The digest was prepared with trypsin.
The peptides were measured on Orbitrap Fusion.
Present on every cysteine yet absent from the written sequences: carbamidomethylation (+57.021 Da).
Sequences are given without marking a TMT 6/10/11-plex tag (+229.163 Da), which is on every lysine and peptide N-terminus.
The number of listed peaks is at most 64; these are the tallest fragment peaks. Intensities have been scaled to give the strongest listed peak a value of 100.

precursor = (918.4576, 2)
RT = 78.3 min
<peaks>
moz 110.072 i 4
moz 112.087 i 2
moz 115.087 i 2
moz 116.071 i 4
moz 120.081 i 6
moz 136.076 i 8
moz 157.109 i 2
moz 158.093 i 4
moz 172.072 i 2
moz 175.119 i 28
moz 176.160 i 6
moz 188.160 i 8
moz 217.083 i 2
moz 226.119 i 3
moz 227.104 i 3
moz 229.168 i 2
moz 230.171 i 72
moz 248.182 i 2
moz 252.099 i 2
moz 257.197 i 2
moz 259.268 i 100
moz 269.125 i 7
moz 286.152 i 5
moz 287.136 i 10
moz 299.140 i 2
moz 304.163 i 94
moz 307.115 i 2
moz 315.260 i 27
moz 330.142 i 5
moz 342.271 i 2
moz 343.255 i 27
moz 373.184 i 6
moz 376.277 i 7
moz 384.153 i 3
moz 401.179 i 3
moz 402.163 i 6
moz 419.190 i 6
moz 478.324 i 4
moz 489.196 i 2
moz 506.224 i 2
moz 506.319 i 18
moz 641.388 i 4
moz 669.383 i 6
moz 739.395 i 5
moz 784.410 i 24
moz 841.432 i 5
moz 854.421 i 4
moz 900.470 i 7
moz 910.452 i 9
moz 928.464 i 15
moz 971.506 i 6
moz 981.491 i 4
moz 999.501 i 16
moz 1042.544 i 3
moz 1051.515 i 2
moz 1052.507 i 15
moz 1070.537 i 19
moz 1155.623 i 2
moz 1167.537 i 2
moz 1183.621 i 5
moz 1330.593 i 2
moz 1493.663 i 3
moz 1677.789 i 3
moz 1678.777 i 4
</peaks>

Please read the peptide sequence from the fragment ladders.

Precursor m/z 918.4576 at 2+ works out to 1834.901 Da neutral mass.

y series (read from the C-terminus; start 19.018, water plus a proton):
y1 175.119: +156.101 = R
y2 304.163: +129.044 = E
y3 419.190: +115.027 = maybe D
y4 506.224: +87.034 = S
y? 1052.507: +546.283 = a gap (residues unknown)
y? 1167.537: +115.030 = D
y? 1330.593: +163.056 = Y
y? 1493.663: +163.070 = Y
Subtract the last y ion from the whole peptide (MH+): 342.24 = L/I with the terminal +229.16

Here is the b series, read from the N-terminus and starting from a proton (1.007):
b1 343.255: +342.248 = L/I with the terminal +229.16
b2 506.319: +163.064 = Y
b3 669.383: +163.064 = Y
b4 784.410: +115.027 = D
b5 841.432: +57.022 = G
b6 928.464: +87.032 = S
b7 999.501: +71.037 = A
b8 1070.537: +71.036 = A
b9 1183.621: +113.084 = L/I

Joining the ladders at b 1183.621 and y 506.224: 147.07 = F

Together the steps give LYYDGSAALFS<gap 115.027>ER, with each open stretch written as its mass. Read L as L or I.

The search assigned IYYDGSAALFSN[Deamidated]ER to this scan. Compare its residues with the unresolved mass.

115.027 Da is N[Deamidated], whose residues add up to 115.027.
The peptide's calculated mass is 1834.894 Da.

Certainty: secure, 99%
Interpreted peaks: 175.119 -> y1 | 304.163 -> y2 | 419.190 -> y3 | 506.224 -> y4 | 1052.507 -> y10 | 1167.537 -> y11 | 1330.593 -> y12 | 1493.663 -> y13 | 343.255 -> b1 | 506.319 -> b2 | 669.383 -> b3 | 784.410 -> b4 | 841.432 -> b5 | 928.464 -> b6 | 999.501 -> b7 | 1070.537 -> b8 | 1183.621 -> b9 | 157.109 -> y1-H2O | 158.093 -> y1-NH3 | 286.152 -> y2-H2O | 287.136 -> y2-NH3 | 401.179 -> y3-H2O | 402.163 -> y3-NH3 | 489.196 -> y4-NH3 | 910.452 -> b6-H2O | 981.491 -> b7-H2O | 315.260 -> a1 | 478.324 -> a2 | 641.388 -> a3 | 900.470 -> a6 | 971.506 -> a7 | 1042.544 -> a8 | 1155.623 -> a9 | 112.087 -> immonium R-NH3 | 120.081 -> immonium F | 136.076 -> immonium Y | 230.171 -> whole tag